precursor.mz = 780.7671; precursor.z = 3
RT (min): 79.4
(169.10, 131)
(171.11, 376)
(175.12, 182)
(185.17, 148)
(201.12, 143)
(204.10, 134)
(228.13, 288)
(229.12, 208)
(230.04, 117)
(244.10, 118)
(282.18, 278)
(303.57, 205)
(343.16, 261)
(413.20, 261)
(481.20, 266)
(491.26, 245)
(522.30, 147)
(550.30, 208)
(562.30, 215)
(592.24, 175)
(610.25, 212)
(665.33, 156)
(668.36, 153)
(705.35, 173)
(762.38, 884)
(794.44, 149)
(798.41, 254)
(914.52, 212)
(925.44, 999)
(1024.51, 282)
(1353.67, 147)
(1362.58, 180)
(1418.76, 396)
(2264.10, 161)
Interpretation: AVVQDPALKPLALVYGE[Methyl]ATSQR (confidence 90%)
Cleavages seen: 11 of 21 | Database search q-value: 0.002 | Source protein: Carbonic anhydrase (CA2, F1N0H3) | Taxon: Bos taurus | Precursor neutral mass: 2339.279 Da | Order not shown by the fragments: A1-V2, V3-D5, P6-L8, P10-L13, T19-Q21
Interpreted peaks:
175.12  y1+
491.26  y4+
562.30  y5+
705.35  y6+
762.38  y7+
925.44  y8+
1024.51  y9+
1418.76  y13+
914.52  y17++
171.11  b2+
794.44  b8+
169.10  internal-PA
228.13  internal-VQ
282.18  internal-PAL
343.16  internal-VQD

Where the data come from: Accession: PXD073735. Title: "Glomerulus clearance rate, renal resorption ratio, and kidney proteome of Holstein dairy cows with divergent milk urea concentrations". Taxon: Bos taurus. Proteins were cut into peptides with trypsin. Instrument: Q Exactive HF.